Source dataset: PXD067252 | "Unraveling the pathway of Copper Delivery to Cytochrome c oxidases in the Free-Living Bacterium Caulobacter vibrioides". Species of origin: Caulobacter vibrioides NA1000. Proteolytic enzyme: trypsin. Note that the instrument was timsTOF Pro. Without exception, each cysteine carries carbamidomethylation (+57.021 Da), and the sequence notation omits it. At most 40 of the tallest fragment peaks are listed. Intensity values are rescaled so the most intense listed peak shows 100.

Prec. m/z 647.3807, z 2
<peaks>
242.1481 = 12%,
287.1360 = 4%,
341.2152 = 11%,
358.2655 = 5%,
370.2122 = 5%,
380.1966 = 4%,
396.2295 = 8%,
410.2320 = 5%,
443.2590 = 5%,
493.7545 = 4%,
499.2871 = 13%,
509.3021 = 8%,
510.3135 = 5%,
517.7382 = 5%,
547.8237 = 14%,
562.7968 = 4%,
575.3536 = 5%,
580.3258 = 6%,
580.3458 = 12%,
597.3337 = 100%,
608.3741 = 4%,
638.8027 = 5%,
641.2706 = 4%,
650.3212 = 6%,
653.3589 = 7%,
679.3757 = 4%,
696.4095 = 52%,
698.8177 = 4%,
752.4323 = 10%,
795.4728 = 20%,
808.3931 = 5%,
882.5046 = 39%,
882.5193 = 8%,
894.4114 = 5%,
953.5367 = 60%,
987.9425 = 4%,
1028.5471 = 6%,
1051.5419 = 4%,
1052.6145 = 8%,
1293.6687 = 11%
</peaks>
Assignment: GAIVASVVPGGPAAK
How sure: confident
Not ruled out: nothing close
Modified residues: none
Calculated monoisotopic mass: 1292.7452 Da
Mass error: +1.2 ppm
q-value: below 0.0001
Protein match: DegP/HtrA-family serine protease (CCNA_02846, A0A0H3CA51)
Protein's organism: Caulobacter vibrioides
Observed mass: 1292.747 Da
Interpreted peaks:
<peaks>
242.1481 = 12% [b(3)],
287.1360 = 4% [n/a],
341.2152 = 11% [b(4)],
358.2655 = 5% [n/a],
370.2122 = 5% [n/a],
380.1966 = 4% [n/a],
396.2295 = 8% [n/a],
410.2320 = 5% [n/a],
443.2590 = 5% [y(5)],
493.7545 = 4% [n/a],
499.2871 = 13% [b(6)],
509.3021 = 8% [n/a],
510.3135 = 5% [n/a],
517.7382 = 5% [n/a],
547.8237 = 14% [n/a],
562.7968 = 4% [n/a],
575.3536 = 5% [n/a],
580.3258 = 6% [n/a],
580.3458 = 12% [b(7)-H2O],
597.3337 = 100% [y(7)],
608.3741 = 4% [n/a],
638.8027 = 5% [n/a],
641.2706 = 4% [n/a],
650.3212 = 6% [n/a],
653.3589 = 7% [n/a],
679.3757 = 4% [y(8)-NH3],
696.4095 = 52% [y(8)],
698.8177 = 4% [n/a],
752.4323 = 10% [n/a],
795.4728 = 20% [y(9)],
808.3931 = 5% [n/a],
882.5046 = 39% [y(10)],
882.5193 = 8% [n/a],
894.4114 = 5% [n/a],
953.5367 = 60% [y(11)],
987.9425 = 4% [n/a],
1028.5471 = 6% [n/a],
1051.5419 = 4% [n/a],
1052.6145 = 8% [y(12)],
1293.6687 = 11% [n/a]
</peaks>